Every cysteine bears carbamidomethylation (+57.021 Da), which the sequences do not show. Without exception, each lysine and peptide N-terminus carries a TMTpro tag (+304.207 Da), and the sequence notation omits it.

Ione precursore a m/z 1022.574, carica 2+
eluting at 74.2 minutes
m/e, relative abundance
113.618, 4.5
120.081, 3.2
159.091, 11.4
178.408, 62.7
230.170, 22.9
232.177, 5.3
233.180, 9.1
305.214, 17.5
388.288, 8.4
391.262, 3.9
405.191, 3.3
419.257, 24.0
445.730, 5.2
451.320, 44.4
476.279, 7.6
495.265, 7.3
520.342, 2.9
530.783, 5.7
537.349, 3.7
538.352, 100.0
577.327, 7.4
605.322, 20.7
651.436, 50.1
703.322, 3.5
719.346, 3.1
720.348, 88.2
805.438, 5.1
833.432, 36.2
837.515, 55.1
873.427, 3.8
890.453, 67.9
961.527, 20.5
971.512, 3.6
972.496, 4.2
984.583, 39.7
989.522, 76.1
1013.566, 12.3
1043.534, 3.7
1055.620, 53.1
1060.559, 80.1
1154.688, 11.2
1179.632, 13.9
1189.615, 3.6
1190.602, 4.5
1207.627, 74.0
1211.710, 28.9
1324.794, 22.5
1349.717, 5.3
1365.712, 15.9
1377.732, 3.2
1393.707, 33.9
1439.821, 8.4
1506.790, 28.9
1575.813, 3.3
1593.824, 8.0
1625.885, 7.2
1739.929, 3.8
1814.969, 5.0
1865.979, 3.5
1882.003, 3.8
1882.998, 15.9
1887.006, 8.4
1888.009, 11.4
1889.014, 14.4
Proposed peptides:
#1 NGEDLGVAFWISK: 99%
Molecular formula: C82[13C]14H148N18[15N]4O26
Theoretical neutral mass: 2043.1286 Da
Intensity explained: 84%
Backbone bonds with an ion: 12 of 12
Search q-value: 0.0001
Protein: Heterogeneous nuclear ribonucleoprotein U-like protein 2 (HNRNPUL2, Q1KMD3)
Order taken from the database: none
Matched peaks:
120.081	immonium F
159.091	immonium W
305.214	intact tag
391.262	a1
405.191	int AFW
419.257	b1
451.320	y1
476.279	b2
520.342	y2-H2O
538.352	y2
577.327	a3
605.322	b3
651.436	y3
703.322	b4-NH3
720.348	b4
805.438	a5
833.432	b5
837.515	y4
873.427	b6-NH3
890.453	b6
961.527	a7
971.512	b7-H2O
972.496	b7-NH3
984.583	y5
989.522	b7
1013.566	prec-H2O(2+)
1043.534	b8-NH3
1055.620	y6
1060.559	b8
1154.688	y7
1179.632	a9
1189.615	b9-H2O
1190.602	b9-NH3
1207.627	b9
1211.710	y8
1324.794	y9
1365.712	a10
1393.707	b10
1439.821	y10
1506.790	b11
1575.813	b12-H2O
1593.824	b12
1625.885	y12

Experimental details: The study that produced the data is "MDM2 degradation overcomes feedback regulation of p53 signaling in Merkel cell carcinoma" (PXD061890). The sample was sourced from Homo sapiens. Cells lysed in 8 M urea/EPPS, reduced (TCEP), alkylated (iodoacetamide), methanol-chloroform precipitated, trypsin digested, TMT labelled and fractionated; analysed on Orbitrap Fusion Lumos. Proteins were subjected to digestion with trypsin. The instrument was Orbitrap Fusion Lumos, and the fragmentation method was HCD.